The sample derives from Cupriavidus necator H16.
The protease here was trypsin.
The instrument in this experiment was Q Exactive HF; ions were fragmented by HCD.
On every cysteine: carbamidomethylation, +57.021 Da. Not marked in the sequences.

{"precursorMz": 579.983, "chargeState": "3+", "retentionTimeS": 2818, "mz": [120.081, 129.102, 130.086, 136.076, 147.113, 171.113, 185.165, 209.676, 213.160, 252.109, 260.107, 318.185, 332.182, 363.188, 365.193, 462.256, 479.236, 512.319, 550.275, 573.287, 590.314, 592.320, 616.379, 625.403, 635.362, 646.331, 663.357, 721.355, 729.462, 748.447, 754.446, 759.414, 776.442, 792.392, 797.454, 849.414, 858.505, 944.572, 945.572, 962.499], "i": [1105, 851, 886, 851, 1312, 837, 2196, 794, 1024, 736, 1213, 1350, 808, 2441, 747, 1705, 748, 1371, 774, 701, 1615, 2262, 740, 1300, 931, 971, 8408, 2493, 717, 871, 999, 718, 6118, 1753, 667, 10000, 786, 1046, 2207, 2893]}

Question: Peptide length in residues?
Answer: It has 17 residues.

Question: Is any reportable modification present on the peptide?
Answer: No, none to report.

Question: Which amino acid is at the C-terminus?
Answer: Lysine, symbol K.

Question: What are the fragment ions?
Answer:
147.113 y1
363.188 y3
462.256 y4
590.314 y5
721.355 y6
792.392 y7
849.414 y8
962.499 y9
252.109 b3
365.193 b4
479.236 b5
592.320 b6
663.357 b7
332.182 b7^2
776.442 b8
129.102 y1-H2O
130.086 y1-NH3
573.287 y5-NH3
646.331 b7-NH3
759.414 b8-NH3
635.362 a7
748.447 a8
171.113 int(LG)
260.107 int(MQ)

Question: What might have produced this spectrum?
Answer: GGHINLAILGAMQVSEK (prob. 0.99)

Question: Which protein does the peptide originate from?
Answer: CoA transferase subunit B (H16_A1332, Q0KBZ9), residues 94 to 110.

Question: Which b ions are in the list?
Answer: b3, b4, b5, b6, b7 and b8.

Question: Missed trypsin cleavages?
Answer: No site was missed.

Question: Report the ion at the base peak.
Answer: For m/z 849.414, the assignment is y8: the last 8 residues (GAMQVSEK), charge 1+.